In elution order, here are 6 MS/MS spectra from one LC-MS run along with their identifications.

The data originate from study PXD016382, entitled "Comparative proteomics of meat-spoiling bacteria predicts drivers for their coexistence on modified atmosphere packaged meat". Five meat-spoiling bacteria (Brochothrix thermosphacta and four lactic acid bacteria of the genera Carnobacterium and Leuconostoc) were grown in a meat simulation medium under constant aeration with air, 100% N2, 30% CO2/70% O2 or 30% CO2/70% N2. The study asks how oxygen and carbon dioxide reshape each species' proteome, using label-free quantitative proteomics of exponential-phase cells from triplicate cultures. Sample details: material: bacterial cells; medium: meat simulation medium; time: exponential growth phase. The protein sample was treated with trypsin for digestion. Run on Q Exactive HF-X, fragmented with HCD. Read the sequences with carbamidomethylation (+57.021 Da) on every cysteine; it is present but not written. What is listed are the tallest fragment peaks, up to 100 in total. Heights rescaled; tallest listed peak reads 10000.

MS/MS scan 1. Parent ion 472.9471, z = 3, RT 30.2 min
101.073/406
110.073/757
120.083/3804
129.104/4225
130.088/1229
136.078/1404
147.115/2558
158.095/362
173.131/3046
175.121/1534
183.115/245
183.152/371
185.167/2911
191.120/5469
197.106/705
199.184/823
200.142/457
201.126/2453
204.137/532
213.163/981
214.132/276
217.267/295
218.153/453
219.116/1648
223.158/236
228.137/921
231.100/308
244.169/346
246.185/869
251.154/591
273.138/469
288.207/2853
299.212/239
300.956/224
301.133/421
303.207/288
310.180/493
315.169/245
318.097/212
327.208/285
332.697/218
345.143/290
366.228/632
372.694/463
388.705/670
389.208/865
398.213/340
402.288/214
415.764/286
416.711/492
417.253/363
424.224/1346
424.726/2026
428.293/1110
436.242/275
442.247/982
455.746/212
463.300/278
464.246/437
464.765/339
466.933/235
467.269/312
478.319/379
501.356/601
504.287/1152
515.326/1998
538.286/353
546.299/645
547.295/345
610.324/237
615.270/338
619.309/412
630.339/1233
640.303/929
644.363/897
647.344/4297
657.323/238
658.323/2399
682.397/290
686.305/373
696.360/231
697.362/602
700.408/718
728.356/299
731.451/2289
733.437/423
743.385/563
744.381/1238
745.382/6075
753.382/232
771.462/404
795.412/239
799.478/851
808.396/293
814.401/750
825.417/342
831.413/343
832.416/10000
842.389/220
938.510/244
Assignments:
- 101.073: immonium Q
- 110.073: immonium H
- 129.104: y1-H2O
- 130.088: y1-NH3
- 136.078: immonium Y
- 147.115: y1
- 310.180: y2
- 466.933: prec-NH3^3
- 467.269: b9-NH3^2
- 478.319: b4
- 504.287: b10^2
- 538.286: y10^2
- 610.324: y6
- 644.363: y12^2
- 697.362: y7
- 808.396: y8-NH3
- 825.417: y8
- 938.510: y9
Best candidate: KVLHIQSSGGVYK picked at isotope +1
Estimated probability: 90%
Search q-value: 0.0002

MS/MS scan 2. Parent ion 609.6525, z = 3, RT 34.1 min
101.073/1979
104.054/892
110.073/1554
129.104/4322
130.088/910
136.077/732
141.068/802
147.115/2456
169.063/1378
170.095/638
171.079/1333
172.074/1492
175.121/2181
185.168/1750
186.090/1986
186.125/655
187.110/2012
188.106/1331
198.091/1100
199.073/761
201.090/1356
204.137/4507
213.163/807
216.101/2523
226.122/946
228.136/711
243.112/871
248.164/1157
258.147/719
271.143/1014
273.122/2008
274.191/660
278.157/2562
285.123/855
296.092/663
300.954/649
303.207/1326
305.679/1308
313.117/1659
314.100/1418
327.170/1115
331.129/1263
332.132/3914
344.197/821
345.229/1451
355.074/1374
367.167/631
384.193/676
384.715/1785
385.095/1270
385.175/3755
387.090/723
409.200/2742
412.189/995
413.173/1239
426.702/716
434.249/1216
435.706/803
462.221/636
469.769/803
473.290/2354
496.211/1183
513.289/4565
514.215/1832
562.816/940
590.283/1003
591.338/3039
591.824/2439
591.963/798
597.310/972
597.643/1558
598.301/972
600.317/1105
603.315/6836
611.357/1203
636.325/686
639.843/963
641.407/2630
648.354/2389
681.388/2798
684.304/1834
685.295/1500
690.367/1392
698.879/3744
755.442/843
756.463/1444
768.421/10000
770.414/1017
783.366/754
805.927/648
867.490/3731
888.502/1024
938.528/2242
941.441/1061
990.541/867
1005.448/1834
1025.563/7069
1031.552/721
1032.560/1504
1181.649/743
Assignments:
- 101.073: a1
- 110.073: immonium H
- 172.074: internal NG
- 175.121: y1
- 187.110: internal VS
- 188.106: a2
- 198.091: b2-H2O
- 199.073: b2-NH3
- 216.101: b2
- 258.147: internal VSA
- 271.143: internal NGV
- 273.122: internal TNG
- 274.191: y2
- 305.679: y5^2
- 313.117: b3-H2O
- 314.100: b3-NH3
- 331.129: b3
- 345.229: y3
- 384.715: y7^2
- 412.189: b4-H2O
- 413.173: b4-NH3
- 434.249: y8^2
- 469.769: y9^2
- 473.290: y4
- 513.289: y10^2
- 562.816: y11^2
- 603.315: prec-H2O^3
- 639.843: y13-NH3^2
- 648.354: y13^2
- 681.388: y6
- 684.304: b7-H2O
- 685.295: b7-NH3
- 690.367: y14-NH3^2
- 698.879: y14^2
- 768.421: y7
- 805.927: y16^2
- 867.490: y8
- 938.528: y9
- 941.441: b10-H2O
- 1025.563: y10
- 1181.649: y12
Best candidate: QSDVTNGVSAVSAHQAVR picked at isotope +1
Estimated probability: 99%
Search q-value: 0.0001

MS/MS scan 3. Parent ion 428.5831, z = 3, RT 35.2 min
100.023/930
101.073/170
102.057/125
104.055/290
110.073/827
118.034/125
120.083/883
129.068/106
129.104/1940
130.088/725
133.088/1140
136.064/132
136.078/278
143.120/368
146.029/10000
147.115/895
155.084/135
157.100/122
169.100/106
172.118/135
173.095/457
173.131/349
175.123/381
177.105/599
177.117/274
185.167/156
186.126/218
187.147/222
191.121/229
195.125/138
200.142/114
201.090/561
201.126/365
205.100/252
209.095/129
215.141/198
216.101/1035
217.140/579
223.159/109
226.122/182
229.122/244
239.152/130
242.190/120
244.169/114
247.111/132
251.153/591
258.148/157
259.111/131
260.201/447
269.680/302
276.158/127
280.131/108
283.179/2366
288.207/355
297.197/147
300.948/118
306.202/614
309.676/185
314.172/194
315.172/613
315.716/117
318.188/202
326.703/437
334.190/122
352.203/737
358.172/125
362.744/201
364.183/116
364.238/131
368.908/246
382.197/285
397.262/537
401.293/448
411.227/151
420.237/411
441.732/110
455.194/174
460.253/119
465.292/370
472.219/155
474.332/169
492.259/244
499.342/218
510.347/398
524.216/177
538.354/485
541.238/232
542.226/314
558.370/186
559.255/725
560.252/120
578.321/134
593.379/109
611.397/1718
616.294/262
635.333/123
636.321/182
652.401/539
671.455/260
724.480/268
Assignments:
- 110.073: immonium H
- 129.104: y1-H2O
- 130.088: y1-NH3
- 147.115: y1
- 226.122: b2-NH3
- 242.190: y2-H2O
- 260.201: y2
- 280.131: b5^2
- 297.197: y5-H2O^2
- 306.202: y5^2
- 362.744: y6^2
- 397.262: y3
- 455.194: b4-NH3
- 472.219: b4
- 510.347: y4
- 542.226: b5-NH3
- 559.255: b5
- 611.397: y5
- 724.480: y6
Best candidate: NKDNSLTLHLK picked at isotope +1
Estimated probability: 99%
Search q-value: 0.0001

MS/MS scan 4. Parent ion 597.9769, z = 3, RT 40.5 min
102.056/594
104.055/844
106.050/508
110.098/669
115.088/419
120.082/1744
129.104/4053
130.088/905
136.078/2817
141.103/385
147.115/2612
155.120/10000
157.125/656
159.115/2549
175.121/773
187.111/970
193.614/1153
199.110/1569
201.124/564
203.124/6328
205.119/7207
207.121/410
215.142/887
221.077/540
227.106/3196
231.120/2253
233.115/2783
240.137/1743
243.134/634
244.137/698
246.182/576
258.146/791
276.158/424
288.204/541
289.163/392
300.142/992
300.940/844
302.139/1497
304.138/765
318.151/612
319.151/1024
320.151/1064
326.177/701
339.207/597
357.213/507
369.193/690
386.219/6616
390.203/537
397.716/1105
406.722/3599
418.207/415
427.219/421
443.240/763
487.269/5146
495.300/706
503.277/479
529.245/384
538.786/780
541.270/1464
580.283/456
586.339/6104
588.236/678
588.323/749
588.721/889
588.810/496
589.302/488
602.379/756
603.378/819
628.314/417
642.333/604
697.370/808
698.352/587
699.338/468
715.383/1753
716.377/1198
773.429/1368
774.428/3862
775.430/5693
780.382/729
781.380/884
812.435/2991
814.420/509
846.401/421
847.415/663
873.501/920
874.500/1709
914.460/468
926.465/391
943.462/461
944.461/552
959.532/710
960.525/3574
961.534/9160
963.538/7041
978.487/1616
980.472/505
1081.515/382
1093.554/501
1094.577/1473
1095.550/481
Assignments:
- 102.056: a1
- 104.055: immonium M
- 120.082: immonium F
- 175.121: y1
- 193.614: y4^2
- 199.110: b4-NH3^2
- 240.137: b2-H2O
- 244.137: y5^2
- 258.146: b2
- 289.163: y3
- 304.138: internal GVM[Oxidation]
- 326.177: internal PEV
- 339.207: b3-H2O
- 357.213: b3
- 369.193: y4-NH3
- 386.219: y4
- 397.716: y8-H2O^2
- 406.722: y8^2
- 487.269: y5
- 495.300: b5-H2O
- 586.339: y6
- 642.333: b6-H2O
- 697.370: y7-H2O
- 698.352: y7-NH3
- 715.383: y7
- 812.435: y8
- 847.415: b8-NH3
- 978.487: b9
Best candidate: EKVGVM[Oxidation]FGNPEVTPGGR picked at isotope +2
Estimated probability: 99%
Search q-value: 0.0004

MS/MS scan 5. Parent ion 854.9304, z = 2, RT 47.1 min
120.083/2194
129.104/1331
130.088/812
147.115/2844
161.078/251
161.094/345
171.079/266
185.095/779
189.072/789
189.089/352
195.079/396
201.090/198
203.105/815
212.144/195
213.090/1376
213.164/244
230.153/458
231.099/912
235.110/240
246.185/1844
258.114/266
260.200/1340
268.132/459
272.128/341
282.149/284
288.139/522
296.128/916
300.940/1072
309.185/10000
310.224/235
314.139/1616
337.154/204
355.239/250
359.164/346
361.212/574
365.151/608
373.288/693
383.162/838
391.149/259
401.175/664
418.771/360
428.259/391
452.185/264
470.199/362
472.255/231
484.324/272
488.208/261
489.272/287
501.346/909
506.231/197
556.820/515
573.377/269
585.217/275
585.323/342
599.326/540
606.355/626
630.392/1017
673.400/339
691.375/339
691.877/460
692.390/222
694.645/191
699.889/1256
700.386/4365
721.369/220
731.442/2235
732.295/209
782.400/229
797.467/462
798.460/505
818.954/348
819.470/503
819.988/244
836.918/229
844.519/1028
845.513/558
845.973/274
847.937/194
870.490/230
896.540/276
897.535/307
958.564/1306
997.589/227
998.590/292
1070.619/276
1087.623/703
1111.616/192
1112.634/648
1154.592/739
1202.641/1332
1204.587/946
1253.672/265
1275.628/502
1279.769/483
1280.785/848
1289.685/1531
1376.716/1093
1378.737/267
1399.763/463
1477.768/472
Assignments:
- 129.104: y1-H2O
- 130.088: y1-NH3
- 147.115: y1
- 203.105: a2
- 213.090: b2-H2O
- 231.099: b2
- 260.200: y2
- 314.139: b3-H2O
- 355.239: internal QLI
- 359.164: internal TEQ
- 373.288: y3
- 391.149: internal TSSD
- 401.175: b4-H2O
- 484.324: y4-NH3
- 488.208: b5-H2O
- 501.346: y4
- 630.392: y5
- 731.442: y6
- 844.519: y7
- 958.564: y8
- 1087.623: y9
- 1202.641: y10
- 1289.685: y11
- 1376.716: y12
- 1477.768: y13
Best candidate: ETTSSDENLTEQLIK picked at isotope +1
Estimated probability: 99%
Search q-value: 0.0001

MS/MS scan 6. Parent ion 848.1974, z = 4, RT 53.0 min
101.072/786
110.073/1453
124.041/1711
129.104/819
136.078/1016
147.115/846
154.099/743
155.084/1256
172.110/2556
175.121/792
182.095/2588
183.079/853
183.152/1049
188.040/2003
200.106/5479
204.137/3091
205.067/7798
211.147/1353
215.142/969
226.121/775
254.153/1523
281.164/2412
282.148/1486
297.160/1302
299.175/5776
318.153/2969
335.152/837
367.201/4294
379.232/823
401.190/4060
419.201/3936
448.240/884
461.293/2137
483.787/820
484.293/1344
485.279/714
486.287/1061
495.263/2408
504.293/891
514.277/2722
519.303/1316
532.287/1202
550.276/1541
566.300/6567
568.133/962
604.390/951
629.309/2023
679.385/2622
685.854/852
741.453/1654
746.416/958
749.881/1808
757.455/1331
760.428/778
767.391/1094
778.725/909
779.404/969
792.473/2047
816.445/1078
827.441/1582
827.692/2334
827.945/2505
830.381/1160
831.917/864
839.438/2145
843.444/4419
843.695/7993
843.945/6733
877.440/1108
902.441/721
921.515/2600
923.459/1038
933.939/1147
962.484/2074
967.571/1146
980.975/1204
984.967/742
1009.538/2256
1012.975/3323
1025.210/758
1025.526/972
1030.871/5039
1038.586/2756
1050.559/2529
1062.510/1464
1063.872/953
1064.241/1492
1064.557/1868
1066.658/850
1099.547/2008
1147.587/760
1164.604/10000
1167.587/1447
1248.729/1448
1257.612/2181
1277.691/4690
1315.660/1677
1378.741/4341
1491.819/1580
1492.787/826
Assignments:
- 101.072: a1
- 110.073: immonium H
- 136.078: immonium Y
- 172.110: a2
- 175.121: y1
- 182.095: b2-H2O
- 183.079: b2-NH3
- 200.106: b2
- 281.164: y4^2
- 282.148: b3-NH3
- 297.160: internal PQA
- 299.175: b3
- 335.152: y2
- 448.240: y3
- 461.293: internal PLIH
- 483.787: b9-H2O^2
- 484.293: b9-H2O^2 iso1
- 519.303: b10-H2O^2
- 550.276: y10^2
- 604.390: b6-H2O
- 629.309: y12^2
- 685.854: y13^2
- 741.453: b7-H2O
- 760.428: y7
- 767.391: y14^2
- 778.725: y22^3
- 831.917: y15^2
- 843.444: prec-H2O^4
- 843.695: prec-NH3^4
- 843.945: prec-NH3^4 iso1
- 877.440: y25^3
- 933.939: y17^2
- 962.484: y9
- 980.975: y19-CH4SO^2
- 1012.975: y19^2
- 1030.871: y29^3
- 1038.586: b10-NH3
- 1062.510: y20^2
- 1099.547: y10
- 1167.587: y22^2
- 1248.729: b12-NH3
- 1257.612: y12
- 1315.660: y25^2
Best candidate: QAVPLIHPQAPLVGTGM[Oxidation]EYISAHDSGAALICR picked at isotope +1
Estimated probability: 99%
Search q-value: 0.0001